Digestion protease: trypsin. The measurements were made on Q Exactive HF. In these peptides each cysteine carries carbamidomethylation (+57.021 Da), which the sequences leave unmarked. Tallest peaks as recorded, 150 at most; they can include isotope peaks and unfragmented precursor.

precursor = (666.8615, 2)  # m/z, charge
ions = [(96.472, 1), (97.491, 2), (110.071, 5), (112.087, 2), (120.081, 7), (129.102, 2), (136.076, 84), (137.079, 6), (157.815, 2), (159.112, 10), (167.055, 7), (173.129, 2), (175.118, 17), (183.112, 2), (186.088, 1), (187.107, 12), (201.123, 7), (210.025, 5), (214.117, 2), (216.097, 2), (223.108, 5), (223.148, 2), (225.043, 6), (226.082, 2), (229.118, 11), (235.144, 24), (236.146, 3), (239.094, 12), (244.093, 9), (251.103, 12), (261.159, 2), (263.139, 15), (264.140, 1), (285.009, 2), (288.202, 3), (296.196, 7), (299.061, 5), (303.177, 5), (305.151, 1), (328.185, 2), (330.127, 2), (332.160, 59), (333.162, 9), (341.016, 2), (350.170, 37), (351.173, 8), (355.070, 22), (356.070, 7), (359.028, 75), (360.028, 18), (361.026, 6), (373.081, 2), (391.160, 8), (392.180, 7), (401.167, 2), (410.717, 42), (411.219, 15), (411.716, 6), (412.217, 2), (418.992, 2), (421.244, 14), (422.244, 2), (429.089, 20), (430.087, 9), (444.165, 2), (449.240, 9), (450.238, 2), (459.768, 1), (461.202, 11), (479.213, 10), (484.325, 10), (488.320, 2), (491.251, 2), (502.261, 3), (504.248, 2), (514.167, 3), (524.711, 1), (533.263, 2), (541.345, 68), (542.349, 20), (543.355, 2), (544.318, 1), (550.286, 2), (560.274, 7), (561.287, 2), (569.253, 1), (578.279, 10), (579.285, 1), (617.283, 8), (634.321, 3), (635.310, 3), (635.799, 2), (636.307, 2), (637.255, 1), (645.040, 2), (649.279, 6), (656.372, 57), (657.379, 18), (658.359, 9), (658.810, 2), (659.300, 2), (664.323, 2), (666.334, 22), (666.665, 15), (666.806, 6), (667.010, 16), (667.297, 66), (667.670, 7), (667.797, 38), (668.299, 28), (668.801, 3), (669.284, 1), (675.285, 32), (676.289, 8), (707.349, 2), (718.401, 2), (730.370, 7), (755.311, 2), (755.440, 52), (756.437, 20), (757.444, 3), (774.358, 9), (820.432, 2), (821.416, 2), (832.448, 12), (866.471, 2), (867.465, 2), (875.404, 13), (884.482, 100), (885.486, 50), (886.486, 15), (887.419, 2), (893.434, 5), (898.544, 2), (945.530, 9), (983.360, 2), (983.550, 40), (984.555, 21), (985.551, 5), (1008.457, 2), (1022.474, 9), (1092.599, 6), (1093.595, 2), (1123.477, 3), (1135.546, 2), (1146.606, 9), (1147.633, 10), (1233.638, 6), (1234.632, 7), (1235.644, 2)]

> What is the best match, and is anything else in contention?
VSYVEVDGPVLR, 99%

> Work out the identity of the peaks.
175.118 y1, 288.202 y2, 484.325 y4, 541.345 y5, 656.372 y6, 755.440 y7, 884.482 y8, 983.550 y9, 1146.606 y10, 1233.638 y11, 187.107 b2, 350.170 b3, 449.240 b4, 578.279 b5, 866.471 y8-H2O, 332.160 b3-H2O, 560.274 b5-H2O, 774.358 b7-H2O, 159.112 a2, 421.244 a4, 550.286 a5, 201.123 int VE-CO, 223.108 int SY-CO, 229.118 int VE, 235.144 int YV-CO, 251.103 int SY, 263.139 int YV, 328.185 int VEV, 392.180 int YVE, 401.167 int EVDG, 479.213 int SYVE, 491.251 int YVEV, 112.087 immonium R-NH3, 136.076 immonium Y, 137.079 immonium Y isotope, 236.146 int YV-CO isotope, 264.140 int YV isotope, 333.162 b3-H2O isotope, 351.173 b3 isotope, 422.244 a4 isotope, 542.349 y5 isotope, 543.355 y5 2nd isotope, 579.285 b5 isotope, 657.379 y6 isotope, 756.437 y7 isotope, 757.444 y7 2nd isotope, 885.486 y8 isotope, 886.486 y8 2nd isotope, 984.555 y9 isotope, 985.551 y9 2nd isotope, 1234.632 y11 isotope, 1235.644 y11 2nd isotope

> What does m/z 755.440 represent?
The ion y7 accounts for m/z 755.440: the last 7 residues (VDGPVLR), charge 1+.

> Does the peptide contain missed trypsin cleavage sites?
No, none.

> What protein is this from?
Slr0168 protein (slr0168, Q55549), residues 414 to 425.

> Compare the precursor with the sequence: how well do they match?
Compared with the calculated m/z (666.8615), the error amounts to -0.1 ppm.